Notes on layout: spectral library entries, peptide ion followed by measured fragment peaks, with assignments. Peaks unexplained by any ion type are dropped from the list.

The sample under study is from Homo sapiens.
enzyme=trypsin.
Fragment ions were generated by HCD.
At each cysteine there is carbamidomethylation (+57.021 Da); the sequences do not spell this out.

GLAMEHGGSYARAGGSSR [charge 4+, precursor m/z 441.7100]
'110.072' '25' [H immonium]
'136.076' '7' [Y immonium]
'143.118' '65' [a2]
'153.103' '9' [b2-H2O]
'158.093' '4' [y1-NH3]
'171.113' '14' [b2]
'175.090' '14' [int AM-CO]
'175.119' '6' [y1]
'203.085' '9' [int AM]
'249.099' '7' [int EH-H2O]
'267.109' '7' [int EH]
'421.538' '51' [y13^3+]
'463.230' '6' [y5]
'464.554' '8' [y14^3+]
'508.233' '14' [y15^3+]
'531.912' '59' [y16^3+]
'534.262' '8' [y6]
'534.765' '14' [y11^2+]
'563.275' '100' [y12^2+]
'623.288' '6' [y13-NH3^2+]
'631.803' '39' [y13^2+]
'687.320' '7' [y14-H2O^2+]
'744.372' '5' [y8-NH3]
Certainty: 0.99

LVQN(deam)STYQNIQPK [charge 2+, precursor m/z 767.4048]
'147.113' '12' [y1]
'185.165' '89' [a2]
'213.160' '57' [b2]
'244.166' '100' [y2]
'341.216' '29' [b3]
'355.201' '12' [y3-NH3]
'372.224' '33' [y3]
'652.320' '85' [y11-H2O^2+]
'661.327' '69' [y11^2+]
'727.412' '33' [y6]
'890.474' '33' [y7]
'991.509' '19' [y8]
'1193.588' '90' [y10]
'1304.617' '16' [y11-NH3]
'1321.629' '32' [y11]
Certainty: 0.90